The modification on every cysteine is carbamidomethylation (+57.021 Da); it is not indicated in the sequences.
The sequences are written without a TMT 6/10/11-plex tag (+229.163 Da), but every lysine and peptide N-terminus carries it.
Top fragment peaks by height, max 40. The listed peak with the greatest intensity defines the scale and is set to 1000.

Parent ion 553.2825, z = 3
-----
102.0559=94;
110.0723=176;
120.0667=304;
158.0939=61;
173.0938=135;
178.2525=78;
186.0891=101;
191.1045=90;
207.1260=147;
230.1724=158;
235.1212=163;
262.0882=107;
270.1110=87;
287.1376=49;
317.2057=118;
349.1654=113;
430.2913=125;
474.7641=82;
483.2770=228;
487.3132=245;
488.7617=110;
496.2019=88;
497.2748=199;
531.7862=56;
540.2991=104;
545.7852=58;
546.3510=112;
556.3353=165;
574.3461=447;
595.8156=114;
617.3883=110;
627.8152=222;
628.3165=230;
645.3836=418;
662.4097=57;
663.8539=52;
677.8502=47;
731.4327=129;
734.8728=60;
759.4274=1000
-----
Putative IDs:
1) SLGSANPHNM(ox)VNAT, very likely, 95%
Modified residues: oxidation on M10; Elemental formula: C65[13C]4H113N20[15N]O24S; Precursor error: +9.9 ppm; Bonds covered: 10 of 13; Measured neutral mass: 1656.826 Da; Cleavage: one end was not made by the enzyme
Identified fragments:
759.4274,b6
574.3461,b4
645.3836,b5
120.0667,y1
487.3132,b3
628.3165,b10^2 13C
627.8152,b10^2
497.2748,b8^2
110.0723,H immonium
556.3353,b4-18
235.1212,internal PH
230.1724,whole tag
207.1260,internal PH-28
173.0938,y2-18
731.4327,a6
430.2913,b2
317.2057,b1
349.1654,internal NPH
546.3510,a4
488.7617,b8-17^2
617.3883,a5
262.0882,internal NM(ox)
186.0891,internal AN
102.0559,y1-18
191.1045,y2
496.2019,internal PHNM(ox)
158.0939,internal AN-28
545.7852,b9-17^2
287.1376,y3-18

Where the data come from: Derived from Desulfitobacterium hafniense DCB-2. Digestion was done with trypsin. The instrument in this experiment was Orbitrap Fusion Lumos; ions were fragmented by HCD.